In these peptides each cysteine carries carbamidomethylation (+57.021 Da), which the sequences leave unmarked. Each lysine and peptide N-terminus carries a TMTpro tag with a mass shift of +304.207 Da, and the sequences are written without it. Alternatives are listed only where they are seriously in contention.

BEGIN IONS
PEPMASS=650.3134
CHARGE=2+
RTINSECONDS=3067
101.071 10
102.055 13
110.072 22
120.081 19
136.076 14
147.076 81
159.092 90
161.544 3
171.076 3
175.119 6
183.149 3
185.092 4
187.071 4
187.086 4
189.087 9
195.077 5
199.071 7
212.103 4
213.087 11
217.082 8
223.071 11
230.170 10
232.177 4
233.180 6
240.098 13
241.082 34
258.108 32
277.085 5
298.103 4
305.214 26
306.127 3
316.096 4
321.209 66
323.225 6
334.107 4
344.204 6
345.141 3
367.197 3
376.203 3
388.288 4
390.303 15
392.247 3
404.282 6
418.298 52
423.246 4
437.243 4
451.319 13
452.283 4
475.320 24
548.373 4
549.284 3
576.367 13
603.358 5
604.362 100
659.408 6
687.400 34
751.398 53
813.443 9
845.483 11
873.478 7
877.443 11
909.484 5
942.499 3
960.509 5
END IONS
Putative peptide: LGEM[Oxidation]WSEQ (confidence 95%)
Molecular formula: C50[13C]7H87N11[15N]2O19S
Calculated monoisotopic mass: 1298.6137 Da
Precursor mass error: -1.2 ppm
Backbone bonds with an ion: 5 of 7
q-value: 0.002
Species: Homo sapiens
Observed mass: 1298.612 Da
Order taken from the database: W5-E7
Ion assignments:
y1+: 147.076
b1+: 418.298
b2+: 475.320
b3+: 604.362
b4+: 751.398
y2-H2O+: 258.108
y3-H2O+: 345.141
b4-CH4SO+: 687.400
b5-CH4SO+: 873.478
b6-CH4SO+: 960.509
a1+: 390.303
a3+: 576.367
int GE: 187.071
int SE-CO: 189.087
int SE-H2O: 199.071
int SE: 217.082
int EM[Oxidation]: 277.085
int GEM[Oxidation]-H2O: 316.096
int GEM[Oxidation]: 334.107
immonium Q: 101.071
immonium E: 102.055
immonium W: 159.092
tag ion: 305.214

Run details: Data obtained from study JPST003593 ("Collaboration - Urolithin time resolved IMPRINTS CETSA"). The sample originates from Homo sapiens. The digesting enzyme was trypsin. Instrument: Q Exactive (fragmentation by HCD).